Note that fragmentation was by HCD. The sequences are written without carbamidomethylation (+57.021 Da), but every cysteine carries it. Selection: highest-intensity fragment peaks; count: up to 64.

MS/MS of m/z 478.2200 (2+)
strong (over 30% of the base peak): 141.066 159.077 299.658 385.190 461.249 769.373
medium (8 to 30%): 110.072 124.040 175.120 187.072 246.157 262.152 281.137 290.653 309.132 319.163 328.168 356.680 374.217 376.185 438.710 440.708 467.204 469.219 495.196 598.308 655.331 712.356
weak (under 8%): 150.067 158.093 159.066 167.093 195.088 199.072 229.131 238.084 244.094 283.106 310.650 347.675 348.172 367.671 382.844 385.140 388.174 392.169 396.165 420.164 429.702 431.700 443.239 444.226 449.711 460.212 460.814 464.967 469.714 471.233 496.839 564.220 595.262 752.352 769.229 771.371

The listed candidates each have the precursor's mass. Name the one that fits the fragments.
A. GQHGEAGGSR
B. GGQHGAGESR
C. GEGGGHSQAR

Which one? C, GEGGGHSQAR. b and y ions matched in the spectrum: 3 for A, 3 for B and 16 for C.

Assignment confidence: 0.90
Fragment matches: 175.12 = y1; 246.16 = y2; 374.22 = y3; 461.25 = y4; 598.31 = y5; 299.66 = y5^2+; 655.33 = y6; 328.17 = y6^2+; 712.36 = y7; 356.68 = y7^2+; 769.37 = y8; 385.19 = y8^2+; 449.71 = y9^2+; 187.07 = b2; 244.09 = b3; 495.20 = b6; 158.09 = y1-NH3; 229.13 = y2-NH3; 443.24 = y4-H2O; 444.23 = y4-NH3; 290.65 = y5-H2O^2+; 319.16 = y6-H2O^2+; 347.68 = y7-H2O^2+; 752.35 = y8-NH3; 376.19 = y8-H2O^2+; 440.71 = y9-H2O^2+; 283.11 = b4-H2O; 564.22 = b7-H2O; 159.08 = a2; 467.20 = a6; 469.22 = precursor-H2O^2+; 469.71 = precursor-NH3^2+; 167.09 = internal GH-CO; 195.09 = internal GH; 309.13 = internal GGGH; 110.07 = immonium H